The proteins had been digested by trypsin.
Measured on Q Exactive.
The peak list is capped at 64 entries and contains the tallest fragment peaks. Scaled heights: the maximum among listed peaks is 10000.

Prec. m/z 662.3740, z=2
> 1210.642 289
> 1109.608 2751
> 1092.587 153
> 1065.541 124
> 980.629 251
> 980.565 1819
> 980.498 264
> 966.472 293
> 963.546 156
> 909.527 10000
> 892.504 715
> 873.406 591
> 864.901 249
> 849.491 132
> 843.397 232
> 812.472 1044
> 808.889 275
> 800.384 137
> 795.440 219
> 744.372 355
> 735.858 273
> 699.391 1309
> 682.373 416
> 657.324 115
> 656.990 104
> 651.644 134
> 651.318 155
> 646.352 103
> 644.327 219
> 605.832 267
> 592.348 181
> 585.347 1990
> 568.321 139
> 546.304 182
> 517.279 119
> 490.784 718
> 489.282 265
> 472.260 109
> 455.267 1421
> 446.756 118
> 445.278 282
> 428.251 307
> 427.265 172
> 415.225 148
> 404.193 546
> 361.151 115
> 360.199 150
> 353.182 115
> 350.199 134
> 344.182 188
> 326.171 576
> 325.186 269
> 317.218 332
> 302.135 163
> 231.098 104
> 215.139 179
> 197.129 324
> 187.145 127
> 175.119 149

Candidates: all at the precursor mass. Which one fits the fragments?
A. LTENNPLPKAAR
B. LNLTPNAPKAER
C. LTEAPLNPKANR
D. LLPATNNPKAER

Option: C; peptide: LTEAPLNPKANR. Matched b and y ion counts: 8 for A, 3 for B, 14 for C and 3 for D.

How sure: 0.99
Ions assigned: [(175.119, "y1 +R"), (360.199, "y3 +AN"), (585.347, "y5 +PK"), (699.391, "y6 +N"), (350.199, "y6(2+)"), (812.472, "y7 +L"), (909.527, "y8 +P"), (455.267, "y8(2+)"), (980.565, "y9 +A"), (490.784, "y9(2+)"), (1109.608, "y10 +E"), (605.832, "y11(2+) +T"), (215.139, "b2 +LT"), (344.182, "b3 +E"), (568.321, "y5-NH3"), (892.504, "y8-NH3"), (446.756, "y8-NH3(2+)"), (963.546, "y9-NH3"), (1092.587, "y10-NH3"), (546.304, "y10-H2O(2+)"), (197.129, "b2-H2O"), (326.171, "b3-H2O"), (187.145, "a2"), (231.098, "int TE"), (302.135, "int TEA"), (325.186, "int PLN")]